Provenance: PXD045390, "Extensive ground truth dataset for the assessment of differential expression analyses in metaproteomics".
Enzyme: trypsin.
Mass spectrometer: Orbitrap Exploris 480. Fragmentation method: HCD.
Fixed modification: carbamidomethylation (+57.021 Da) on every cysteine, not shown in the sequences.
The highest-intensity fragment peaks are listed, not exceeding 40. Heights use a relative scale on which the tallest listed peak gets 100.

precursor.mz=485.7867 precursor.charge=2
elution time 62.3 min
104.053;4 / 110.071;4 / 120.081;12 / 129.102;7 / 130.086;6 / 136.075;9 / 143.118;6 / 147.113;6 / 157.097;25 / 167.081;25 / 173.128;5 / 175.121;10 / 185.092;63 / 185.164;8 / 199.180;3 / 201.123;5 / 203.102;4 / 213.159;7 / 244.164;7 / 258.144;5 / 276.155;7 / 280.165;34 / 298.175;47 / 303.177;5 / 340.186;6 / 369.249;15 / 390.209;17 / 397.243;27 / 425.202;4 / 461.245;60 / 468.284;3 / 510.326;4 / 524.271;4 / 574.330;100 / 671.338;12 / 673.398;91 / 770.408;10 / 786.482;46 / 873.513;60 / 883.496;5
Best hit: PSIVIASAGR (99%)
Mods: none | Elemental formula: C42H75N13O13 | Mass error: -1.9 ppm | Bonds covered: 8 of 9 | Measured neutral mass: 969.559 Da | Termini: one end was not made by the enzyme | Stretches of unproven order: A8-G9
Explained peaks: 157.10 a(2), 167.08 b(2)-H2O, 173.13 internal-SI-CO, 175.12 y(1), 185.09 b(2), 185.16 internal-IV-CO, 201.12 internal-SI, 213.16 internal-IV, 280.17 b(3)-H2O, 298.18 b(3), 303.18 y(3), 369.25 a(4), 390.21 y(4), 397.24 b(4), 461.25 y(5), 510.33 b(5), 574.33 y(6), 673.40 y(7), 786.48 y(8), 873.51 y(9)